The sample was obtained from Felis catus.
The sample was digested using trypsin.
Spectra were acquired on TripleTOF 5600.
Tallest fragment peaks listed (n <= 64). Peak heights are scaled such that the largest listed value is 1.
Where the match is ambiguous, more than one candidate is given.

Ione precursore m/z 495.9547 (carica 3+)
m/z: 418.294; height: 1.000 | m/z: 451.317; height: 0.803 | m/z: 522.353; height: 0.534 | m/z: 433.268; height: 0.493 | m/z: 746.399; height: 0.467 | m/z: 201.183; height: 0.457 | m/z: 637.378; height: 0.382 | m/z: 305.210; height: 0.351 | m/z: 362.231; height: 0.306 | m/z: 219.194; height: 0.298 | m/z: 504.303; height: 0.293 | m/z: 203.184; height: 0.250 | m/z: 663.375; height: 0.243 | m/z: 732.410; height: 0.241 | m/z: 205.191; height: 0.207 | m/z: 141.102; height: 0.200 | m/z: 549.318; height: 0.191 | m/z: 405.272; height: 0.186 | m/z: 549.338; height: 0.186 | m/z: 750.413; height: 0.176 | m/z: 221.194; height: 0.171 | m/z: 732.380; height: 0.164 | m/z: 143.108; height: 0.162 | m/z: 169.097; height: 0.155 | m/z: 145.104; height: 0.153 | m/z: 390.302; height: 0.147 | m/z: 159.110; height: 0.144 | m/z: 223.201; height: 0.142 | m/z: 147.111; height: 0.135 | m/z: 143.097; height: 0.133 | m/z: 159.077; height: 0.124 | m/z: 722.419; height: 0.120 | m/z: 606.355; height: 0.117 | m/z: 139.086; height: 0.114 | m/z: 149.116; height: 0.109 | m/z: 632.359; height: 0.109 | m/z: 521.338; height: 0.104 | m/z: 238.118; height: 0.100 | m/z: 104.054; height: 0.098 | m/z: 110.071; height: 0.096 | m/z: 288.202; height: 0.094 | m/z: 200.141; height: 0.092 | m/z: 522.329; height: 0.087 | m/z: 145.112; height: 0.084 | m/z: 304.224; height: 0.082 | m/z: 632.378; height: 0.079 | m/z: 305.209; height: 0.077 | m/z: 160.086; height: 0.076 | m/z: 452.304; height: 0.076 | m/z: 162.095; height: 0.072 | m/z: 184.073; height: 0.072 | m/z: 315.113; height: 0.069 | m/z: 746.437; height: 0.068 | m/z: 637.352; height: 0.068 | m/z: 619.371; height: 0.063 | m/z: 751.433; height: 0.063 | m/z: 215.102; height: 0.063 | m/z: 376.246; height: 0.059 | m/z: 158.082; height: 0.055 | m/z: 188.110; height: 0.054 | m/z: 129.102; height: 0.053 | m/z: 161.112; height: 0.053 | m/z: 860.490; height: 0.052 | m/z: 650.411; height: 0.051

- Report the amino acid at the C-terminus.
  It is lysine (K).

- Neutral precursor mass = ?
  Result 1484.842 Da; calc: (m/z − 1.00728) × 3.

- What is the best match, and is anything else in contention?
  [iTRAQ8plex]-IMGGSVDAK[iTRAQ8plex] (prob. 0.99)

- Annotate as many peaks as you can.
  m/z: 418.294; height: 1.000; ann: b1 | m/z: 451.317; height: 0.803; ann: y1 | m/z: 522.353; height: 0.534; ann: y2 | m/z: 433.268; height: 0.493; ann: ? | m/z: 746.399; height: 0.467; ann: ? | m/z: 201.183; height: 0.457; ann: ? | m/z: 637.378; height: 0.382; ann: y3 | m/z: 305.210; height: 0.351; ann: whole tag | m/z: 362.231; height: 0.306; ann: ? | m/z: 219.194; height: 0.298; ann: ? | m/z: 504.303; height: 0.293; ann: ? | m/z: 203.184; height: 0.250; ann: ? | m/z: 663.375; height: 0.243; ann: b4 | m/z: 732.410; height: 0.241; ann: ? | m/z: 205.191; height: 0.207; ann: ? | m/z: 141.102; height: 0.200; ann: ? | m/z: 549.318; height: 0.191; ann: ? | m/z: 405.272; height: 0.186; ann: ? | m/z: 549.338; height: 0.186; ann: b2 | m/z: 750.413; height: 0.176; ann: b5 | m/z: 221.194; height: 0.171; ann: ? | m/z: 732.380; height: 0.164; ann: ? | m/z: 143.108; height: 0.162; ann: ? | m/z: 169.097; height: 0.155; ann: ? | m/z: 145.104; height: 0.153; ann: ? | m/z: 390.302; height: 0.147; ann: a1 | m/z: 159.110; height: 0.144; ann: ? | m/z: 223.201; height: 0.142; ann: ? | m/z: 147.111; height: 0.135; ann: ? | m/z: 143.097; height: 0.133; ann: ? | m/z: 159.077; height: 0.124; ann: ? | m/z: 722.419; height: 0.120; ann: ? | m/z: 606.355; height: 0.117; ann: b3 | m/z: 139.086; height: 0.114; ann: ? | m/z: 149.116; height: 0.109; ann: ? | m/z: 632.359; height: 0.109; ann: ? | m/z: 521.338; height: 0.104; ann: a2 | m/z: 238.118; height: 0.100; ann: ? | m/z: 104.054; height: 0.098; ann: immonium M | m/z: 110.071; height: 0.096; ann: ? | m/z: 288.202; height: 0.094; ann: ? | m/z: 200.141; height: 0.092; ann: ? | m/z: 522.329; height: 0.087; ann: ? | m/z: 145.112; height: 0.084; ann: ? | m/z: 304.224; height: 0.082; ann: ? | m/z: 632.378; height: 0.079; ann: ? | m/z: 305.209; height: 0.077; ann: ? | m/z: 160.086; height: 0.076; ann: ? | m/z: 452.304; height: 0.076; ann: ? | m/z: 162.095; height: 0.072; ann: ? | m/z: 184.073; height: 0.072; ann: ? | m/z: 315.113; height: 0.069; ann: ? | m/z: 746.437; height: 0.068; ann: ? | m/z: 637.352; height: 0.068; ann: ? | m/z: 619.371; height: 0.063; ann: y3-H2O | m/z: 751.433; height: 0.063; ann: ? | m/z: 215.102; height: 0.063; ann: ? | m/z: 376.246; height: 0.059; ann: ? | m/z: 158.082; height: 0.055; ann: ? | m/z: 188.110; height: 0.054; ann: ? | m/z: 129.102; height: 0.053; ann: ? | m/z: 161.112; height: 0.053; ann: ? | m/z: 860.490; height: 0.052; ann: ? | m/z: 650.411; height: 0.051; ann: ?

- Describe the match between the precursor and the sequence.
  Using the theoretical m/z of 495.9567, one obtains an error of -4.0 ppm.

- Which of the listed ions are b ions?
  b1, b2, b3, b4 and b5.